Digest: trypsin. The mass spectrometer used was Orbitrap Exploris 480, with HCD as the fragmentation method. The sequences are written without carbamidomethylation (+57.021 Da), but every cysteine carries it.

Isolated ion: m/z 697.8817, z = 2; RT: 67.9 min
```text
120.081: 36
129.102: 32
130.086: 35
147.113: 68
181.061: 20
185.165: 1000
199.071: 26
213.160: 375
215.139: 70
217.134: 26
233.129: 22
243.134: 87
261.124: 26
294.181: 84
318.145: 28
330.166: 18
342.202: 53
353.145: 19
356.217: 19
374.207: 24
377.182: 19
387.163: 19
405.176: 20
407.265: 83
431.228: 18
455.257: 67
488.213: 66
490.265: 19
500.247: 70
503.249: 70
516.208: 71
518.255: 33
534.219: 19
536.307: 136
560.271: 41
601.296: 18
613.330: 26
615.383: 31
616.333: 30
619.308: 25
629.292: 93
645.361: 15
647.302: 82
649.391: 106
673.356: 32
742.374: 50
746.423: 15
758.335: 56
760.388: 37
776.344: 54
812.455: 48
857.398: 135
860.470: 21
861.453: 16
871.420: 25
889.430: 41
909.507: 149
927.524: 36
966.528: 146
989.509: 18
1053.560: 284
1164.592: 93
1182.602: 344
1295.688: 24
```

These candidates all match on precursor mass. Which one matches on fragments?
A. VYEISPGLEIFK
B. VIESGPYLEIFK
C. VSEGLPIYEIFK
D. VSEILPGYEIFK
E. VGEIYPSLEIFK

B
Matches among the b and y ions: 6 for A, 14 for B, 8 for C, 6 for D and 6 for E.

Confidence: 99%
Fragment assignments:
m/z 120.081: F immonium
m/z 129.102: y1-H2O
m/z 130.086: y1-NH3
m/z 147.113: y1
m/z 185.165: a2
m/z 213.160: b2
m/z 215.139: int IE-CO
m/z 233.129: int PY-CO
m/z 243.134: int IE
m/z 261.124: int PY
m/z 294.181: y2
m/z 318.145: int GPY
m/z 330.166: int IES
m/z 342.202: b3
m/z 356.217: int LEI
m/z 374.207: int PYL
m/z 405.176: int SGPY
m/z 407.265: y3
m/z 431.228: int GPYL
m/z 455.257: y7 2+
m/z 503.249: int PYLE
m/z 536.307: y4
m/z 616.333: int PYLEI
m/z 649.391: y5
m/z 812.455: y6
m/z 909.507: y7
m/z 966.528: y8
m/z 1053.560: y9
m/z 1164.592: y10-H2O
m/z 1182.602: y10
m/z 1295.688: y11